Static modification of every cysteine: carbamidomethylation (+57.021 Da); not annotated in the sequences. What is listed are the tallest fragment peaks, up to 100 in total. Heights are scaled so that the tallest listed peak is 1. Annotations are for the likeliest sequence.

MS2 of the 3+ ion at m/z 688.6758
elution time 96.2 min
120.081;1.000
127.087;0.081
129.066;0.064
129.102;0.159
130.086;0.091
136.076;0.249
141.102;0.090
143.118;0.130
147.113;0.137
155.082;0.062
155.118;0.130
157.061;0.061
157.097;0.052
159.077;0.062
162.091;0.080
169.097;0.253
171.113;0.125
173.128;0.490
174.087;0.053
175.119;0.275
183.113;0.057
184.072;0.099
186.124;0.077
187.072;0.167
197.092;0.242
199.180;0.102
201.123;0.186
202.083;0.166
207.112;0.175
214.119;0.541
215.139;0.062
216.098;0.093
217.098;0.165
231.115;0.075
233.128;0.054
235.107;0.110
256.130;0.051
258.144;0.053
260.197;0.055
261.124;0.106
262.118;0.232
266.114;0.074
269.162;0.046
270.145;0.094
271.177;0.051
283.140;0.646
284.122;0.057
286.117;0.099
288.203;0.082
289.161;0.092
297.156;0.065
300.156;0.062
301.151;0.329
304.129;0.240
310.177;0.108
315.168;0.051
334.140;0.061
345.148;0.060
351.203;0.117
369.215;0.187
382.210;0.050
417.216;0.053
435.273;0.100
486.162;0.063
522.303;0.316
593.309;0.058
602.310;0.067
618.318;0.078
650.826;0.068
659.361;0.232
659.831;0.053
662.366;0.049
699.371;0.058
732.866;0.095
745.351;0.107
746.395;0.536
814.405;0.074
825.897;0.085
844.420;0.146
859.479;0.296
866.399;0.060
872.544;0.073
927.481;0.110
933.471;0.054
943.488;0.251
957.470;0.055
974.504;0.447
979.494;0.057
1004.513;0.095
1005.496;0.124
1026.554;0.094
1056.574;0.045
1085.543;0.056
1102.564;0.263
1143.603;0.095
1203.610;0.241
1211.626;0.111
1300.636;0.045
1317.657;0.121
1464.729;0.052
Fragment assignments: F immonium (120.081) | internal IG-CO (143.118) | internal GE-CO (159.077) | internal IG (171.113) | internal SI-CO (173.128) | internal NS-CO (174.087) | y1 (175.119) | internal SI-H2O (183.113) | internal NS-H2O (184.072) | a2 (186.124) | internal GE (187.072) | b2-NH3 (197.092) | internal SI (201.123) | internal NS (202.083) | internal SF-CO (207.112) | b2 (214.119) | internal NT (216.098) | internal SF-H2O (217.098) | internal SF (235.107) | internal SIG (258.144) | internal FN (262.118) | y2-NH3 (271.177) | b3-H2O (283.140) | b3-NH3 (284.122) | y2 (288.203) | internal NSI-H2O (297.156) | internal IGE (300.156) | b3 (301.151) | internal NSI (315.168) | internal GEF (334.140) | y3 (435.273) | y4 (522.303) | y10-H2O^2+ (593.309) | y10^2+ (602.310) | y5 (659.361) | y12^2+ (732.866) | y6 (746.395) | y14^2+ (825.897) | y7 (859.479) | y8-NH3 (957.470) | y8 (974.504) | y9-NH3 (1085.543) | y9 (1102.564) | y10 (1203.610) | y11 (1317.657) | y12 (1464.729)
ID: VNSIGEFNTQDISHSFIR (confident, 99%)
Calculated mass: 2063.0072 Da | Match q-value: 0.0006 | Measured neutral mass: 2063.006 Da

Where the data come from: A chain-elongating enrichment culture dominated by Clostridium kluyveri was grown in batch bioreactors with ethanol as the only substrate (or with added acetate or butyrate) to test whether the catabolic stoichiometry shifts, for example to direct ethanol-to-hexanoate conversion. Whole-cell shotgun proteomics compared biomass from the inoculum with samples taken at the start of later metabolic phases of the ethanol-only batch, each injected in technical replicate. Conditions of this sample: organism: Clostridium kluyveri-dominated enrichment culture; material: cell pellet; medium: mineral medium. For digestion, trypsin was used. Data were collected with HCD fragmentation on Q Exactive.